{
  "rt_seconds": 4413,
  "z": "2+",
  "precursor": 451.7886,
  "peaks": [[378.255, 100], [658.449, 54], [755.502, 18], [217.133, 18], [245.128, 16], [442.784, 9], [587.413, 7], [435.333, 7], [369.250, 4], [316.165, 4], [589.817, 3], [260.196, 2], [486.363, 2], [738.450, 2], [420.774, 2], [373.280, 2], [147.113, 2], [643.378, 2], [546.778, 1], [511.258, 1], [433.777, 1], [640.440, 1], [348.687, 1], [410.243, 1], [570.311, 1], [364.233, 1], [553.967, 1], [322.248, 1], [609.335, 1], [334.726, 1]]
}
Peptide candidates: {"FPATILLK": 0.99}
Precursor mass error: -1.2 ppm
Share of listed intensity explained: 91%
Bonds covered: 7 of 7
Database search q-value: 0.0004
Neutral mass: 901.563 Da
Identified fragments: y(1) (147.113), a(2) (217.133), b(2) (245.128), y(2) (260.196), b(3) (316.165), y(7)-H2O²⁺ (369.250), y(3) (373.280), y(7)²⁺ (378.255), prec-H2O²⁺ (442.784), y(4) (486.363), y(5) (587.413), y(6)-H2O (640.440), b(6) (643.378), y(6) (658.449), b(7)-H2O (738.450), y(7) (755.502)

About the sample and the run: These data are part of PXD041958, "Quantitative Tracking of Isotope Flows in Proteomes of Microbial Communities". The sample: organism: acid mine drainage microbial community; material: biofilm; time: time point 0; setting: laboratory bioreactor, 40 °C, aerobic. Protease used: trypsin. Run on LTQ Orbitrap Velos, fragmented with CID.